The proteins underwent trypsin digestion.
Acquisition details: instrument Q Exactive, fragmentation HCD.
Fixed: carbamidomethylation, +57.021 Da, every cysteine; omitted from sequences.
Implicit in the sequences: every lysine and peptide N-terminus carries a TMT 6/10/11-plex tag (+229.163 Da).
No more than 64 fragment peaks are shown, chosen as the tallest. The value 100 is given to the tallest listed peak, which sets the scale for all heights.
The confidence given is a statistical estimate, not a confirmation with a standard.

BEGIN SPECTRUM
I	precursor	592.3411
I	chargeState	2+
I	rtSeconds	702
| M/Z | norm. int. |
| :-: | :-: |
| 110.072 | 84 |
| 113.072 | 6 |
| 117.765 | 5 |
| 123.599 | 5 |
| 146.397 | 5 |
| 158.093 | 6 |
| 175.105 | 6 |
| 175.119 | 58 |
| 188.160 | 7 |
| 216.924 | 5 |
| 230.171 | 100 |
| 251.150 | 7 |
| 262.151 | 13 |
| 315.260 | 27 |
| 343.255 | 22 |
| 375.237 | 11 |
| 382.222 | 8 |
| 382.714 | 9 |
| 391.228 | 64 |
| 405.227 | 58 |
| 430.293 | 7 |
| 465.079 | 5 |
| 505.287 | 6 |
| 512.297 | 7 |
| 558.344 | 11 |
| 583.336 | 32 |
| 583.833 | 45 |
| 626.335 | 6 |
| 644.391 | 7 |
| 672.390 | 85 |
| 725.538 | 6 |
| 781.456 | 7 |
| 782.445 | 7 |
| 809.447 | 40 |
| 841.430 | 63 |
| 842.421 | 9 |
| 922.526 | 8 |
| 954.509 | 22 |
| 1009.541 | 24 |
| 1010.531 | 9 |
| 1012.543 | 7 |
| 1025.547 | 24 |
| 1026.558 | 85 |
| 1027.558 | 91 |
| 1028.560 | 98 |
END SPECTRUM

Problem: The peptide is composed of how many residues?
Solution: 8 residues in total.

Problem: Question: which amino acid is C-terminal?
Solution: R, arginine.

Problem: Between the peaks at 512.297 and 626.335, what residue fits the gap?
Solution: Subtraction gives 114.038, which matches the residue mass of asparagine (N) (114.043).

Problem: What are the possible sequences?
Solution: LSQNHISR
P(correct): 99%
Alternatives: none

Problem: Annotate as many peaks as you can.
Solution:
y1	175.119
y2	262.151
y3	375.237
y4	512.297
y5	626.335
y7	841.430
b1	343.255
b2	430.293
b3	558.344
b4	672.390
b5	809.447
b5++	405.227
b6	922.526
b7++	505.287
y1-NH3	158.093
a1	315.260
a4	644.391
a5	781.456
precursor-H2O++	583.336
precursor-NH3++	583.833
internal-HI	251.150
H immonium	110.072
intact tag	230.171

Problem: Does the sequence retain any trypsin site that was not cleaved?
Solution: Count: 0.